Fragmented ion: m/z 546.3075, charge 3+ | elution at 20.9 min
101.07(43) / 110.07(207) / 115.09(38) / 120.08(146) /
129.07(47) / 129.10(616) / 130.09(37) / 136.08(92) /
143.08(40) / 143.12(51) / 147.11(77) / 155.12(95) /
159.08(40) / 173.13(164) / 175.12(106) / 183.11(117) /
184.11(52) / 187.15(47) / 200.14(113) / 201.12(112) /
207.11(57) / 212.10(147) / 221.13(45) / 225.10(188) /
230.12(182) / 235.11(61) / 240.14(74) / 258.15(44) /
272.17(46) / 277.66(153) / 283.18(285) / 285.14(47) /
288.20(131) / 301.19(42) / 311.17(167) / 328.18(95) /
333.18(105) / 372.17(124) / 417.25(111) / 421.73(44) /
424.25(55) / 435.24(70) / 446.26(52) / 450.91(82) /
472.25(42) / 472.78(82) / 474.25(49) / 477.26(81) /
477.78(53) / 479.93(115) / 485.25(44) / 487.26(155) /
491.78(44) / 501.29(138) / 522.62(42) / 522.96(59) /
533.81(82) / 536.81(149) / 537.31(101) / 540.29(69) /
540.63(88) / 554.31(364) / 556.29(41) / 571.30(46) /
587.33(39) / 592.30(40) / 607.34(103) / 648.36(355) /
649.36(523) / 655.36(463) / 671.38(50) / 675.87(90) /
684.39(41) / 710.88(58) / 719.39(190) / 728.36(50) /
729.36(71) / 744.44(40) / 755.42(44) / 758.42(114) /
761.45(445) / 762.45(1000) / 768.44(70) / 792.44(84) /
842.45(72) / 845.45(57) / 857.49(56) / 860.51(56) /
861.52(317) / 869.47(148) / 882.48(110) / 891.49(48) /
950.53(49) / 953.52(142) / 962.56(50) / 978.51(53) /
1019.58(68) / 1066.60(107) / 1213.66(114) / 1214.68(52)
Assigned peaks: y1 +R 175.12, y2 +I 288.20, y3 +E 417.25, y4 +H 554.31, y4(2+) 277.66, y5 +T 655.36, y5(2+) 328.18, y6 +I 768.44, y7 +N 882.48, y8 +A 953.52, y8(2+) 477.26, y9 +L 1066.60, y9(2+) 533.81, y10 +F 1213.66, y10(2+) 607.34, y11(2+) +H 675.87, y11(3+) 450.91, y12(2+) +S 719.39, y12(3+) 479.93, y13(3+) +K 522.62, b2 +AK 200.14, b5 +SHF 571.30, b6 +L 684.39, b7 +A 755.42, b8 +N 869.47, b8(2+) 435.24, b9(2+) +I 491.78, y12-NH3(2+) 710.88, b2-NH3 183.11, prec-NH3(3+) 540.63, int(SHF) 372.17, int(SHFL) 485.25, imm. H 110.07, imm. F 120.08, y13(3+) M+1 522.96
Likeliest peptide: AKSHFLANITHEIR 0.99
Calculated monoisotopic mass: 1635.8845 Da; Precursor error: +9.9 ppm; Matched intensity: 35%; Bond coverage: 13 of 13; Precursor neutral mass: 1635.901 Da; Residues whose order the peaks leave open: none
Likely interfering peptide: AGTVITTLGEK, 2+, precursor 545.32. Ions: b2 129.07, y1 147.11, b3 230.12, y3 333.18, y4 446.26, y6 648.36, y7 761.45

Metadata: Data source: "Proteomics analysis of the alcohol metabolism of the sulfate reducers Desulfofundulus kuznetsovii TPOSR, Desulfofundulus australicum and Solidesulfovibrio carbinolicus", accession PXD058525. Mid-exponential cells pelleted, sonicated, reduced (DTT), urea-denatured, acrylamide-alkylated, protein aggregation capture on magnetic beads, on-bead trypsin digestion, C8 cleanup; label-free nLC-MS/MS on Orbitrap Exploris 480. Sample conditions: material: cells; genotype: wild type; treatment: electron donor: methanol; dose: 20 mM; medium: sulfate basal medium with cobalt and vitamin B12; time: mid-exponential phase. Protein digestion was performed with trypsin. Fragmentation: HCD; instrument: Orbitrap Exploris 480.